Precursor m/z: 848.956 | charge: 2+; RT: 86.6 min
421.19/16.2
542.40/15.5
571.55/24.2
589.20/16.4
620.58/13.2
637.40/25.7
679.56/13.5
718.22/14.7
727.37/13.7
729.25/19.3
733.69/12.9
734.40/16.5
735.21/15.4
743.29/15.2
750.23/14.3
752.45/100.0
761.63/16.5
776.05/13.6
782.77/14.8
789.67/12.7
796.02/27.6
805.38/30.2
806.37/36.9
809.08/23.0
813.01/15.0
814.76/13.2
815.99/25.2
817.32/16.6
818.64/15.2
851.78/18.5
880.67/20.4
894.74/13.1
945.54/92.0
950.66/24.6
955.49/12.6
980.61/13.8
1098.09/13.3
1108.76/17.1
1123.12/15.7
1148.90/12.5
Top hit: [Acetyl]-AAAM[Oxidation]SVSAVVPPAAAVAR
Match probability: 0.60
Measured neutral mass: 1695.897 Da
Fragment matches:
421.19/16.2 "?"
542.40/15.5 "?"
571.55/24.2 "?"
589.20/16.4 "b6"
620.58/13.2 "?"
637.40/25.7 "y7-H2O"
679.56/13.5 "?"
718.22/14.7 "?"
727.37/13.7 "?"
729.25/19.3 "b8-H2O"
733.69/12.9 "?"
734.40/16.5 "y8-H2O"
735.21/15.4 "?"
743.29/15.2 "?"
750.23/14.3 "?"
752.45/100.0 "y8"
761.63/16.5 "?"
776.05/13.6 "?"
782.77/14.8 "?"
789.67/12.7 "?"
796.02/27.6 "?"
805.38/30.2 "?"
806.37/36.9 "?"
809.08/23.0 "?"
813.01/15.0 "?"
814.76/13.2 "?"
815.99/25.2 "?"
817.32/16.6 "?"
818.64/15.2 "?"
851.78/18.5 "y9"
880.67/20.4 "?"
894.74/13.1 "?"
945.54/92.0 "b10"
950.66/24.6 "y10"
955.49/12.6 "?"
980.61/13.8 "?"
1098.09/13.3 "?"
1108.76/17.1 "y12"
1123.12/15.7 "?"
1148.90/12.5 "?"

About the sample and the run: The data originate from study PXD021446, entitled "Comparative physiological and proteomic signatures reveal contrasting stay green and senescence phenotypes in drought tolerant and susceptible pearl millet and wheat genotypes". Species in the dataset: Triticum aestivum and [Pennisetum] glaucum subsp. monodii. Experimental condition: extract: total protein, SDS-PAGE pre-fractionated, in-gel tryptic digest. Proteins were proteolysed with trypsin. The peptide ions were fragmented by CID; the mass spectrometer was LTQ Orbitrap Elite. Fragment m/z values are accurate only to about 0.5.